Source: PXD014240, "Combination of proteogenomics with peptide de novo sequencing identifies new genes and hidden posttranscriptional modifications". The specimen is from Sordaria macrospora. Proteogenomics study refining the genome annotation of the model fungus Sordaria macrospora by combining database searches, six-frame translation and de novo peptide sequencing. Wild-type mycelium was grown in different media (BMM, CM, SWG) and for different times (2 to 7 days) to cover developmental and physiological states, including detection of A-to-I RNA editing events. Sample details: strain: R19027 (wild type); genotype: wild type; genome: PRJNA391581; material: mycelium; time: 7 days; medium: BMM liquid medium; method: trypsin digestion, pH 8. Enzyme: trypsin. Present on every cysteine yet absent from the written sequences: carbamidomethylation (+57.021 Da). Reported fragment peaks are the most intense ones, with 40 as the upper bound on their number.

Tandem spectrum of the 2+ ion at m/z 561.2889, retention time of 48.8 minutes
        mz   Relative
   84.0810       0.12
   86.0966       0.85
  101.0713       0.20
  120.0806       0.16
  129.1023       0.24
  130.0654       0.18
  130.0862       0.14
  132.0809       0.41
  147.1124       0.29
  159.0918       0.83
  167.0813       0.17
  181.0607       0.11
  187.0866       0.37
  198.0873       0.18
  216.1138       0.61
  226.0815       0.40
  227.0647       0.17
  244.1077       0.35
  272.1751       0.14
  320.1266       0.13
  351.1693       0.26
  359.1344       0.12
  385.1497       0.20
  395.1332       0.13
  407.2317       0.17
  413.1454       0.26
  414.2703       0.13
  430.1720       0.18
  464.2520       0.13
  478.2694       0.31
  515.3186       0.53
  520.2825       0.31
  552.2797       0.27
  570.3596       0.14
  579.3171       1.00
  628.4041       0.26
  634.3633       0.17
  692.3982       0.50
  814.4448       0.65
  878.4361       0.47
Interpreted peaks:
  147.1124 y1 +K
  407.2317 y3 +M[+15.9949]I
  478.2694 y4 +A
  579.3171 y5 +T
  692.3982 y6 +I
  430.1720 b3 +QDW
  129.1023 y1-H2O
  130.0862 y1-NH3
  414.2703 y4-CH4SO
  515.3186 y5-CH4SO
  628.4041 y6-CH4SO
  226.0815 b2-H2O
  227.0647 b2-NH3
  413.1454 b3-NH3
  101.0713 a1
  552.2797 precursor-H2O(2+)
  320.1266 internal TAM[+15.9949]
  84.0810 K-NH3 immonium
  86.0966 L/I immonium
  159.0918 W immonium
First choice: QDWITAM[+15.9949]IK
Reliability: 99%
Other candidates: none in contention
Modified residues: oxidation on M7; Calculated mass: 1120.5587 Da; Explained intensity: 57%; Bonds covered: 5 of 8; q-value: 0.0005; Protein match: Importin-95 (SMACR_05454, A0A8S8ZI08); Location: 832-840; Taxon: Sordaria macrospora; Observed mass: 1120.563 Da
Likely interfering peptide: GWDEGLLGM[+15.9949]K, 2+, precursor 561.27. Ions: b2 244.1077, y3 351.1693, b3 359.1344, y4 464.2520, y6 634.3633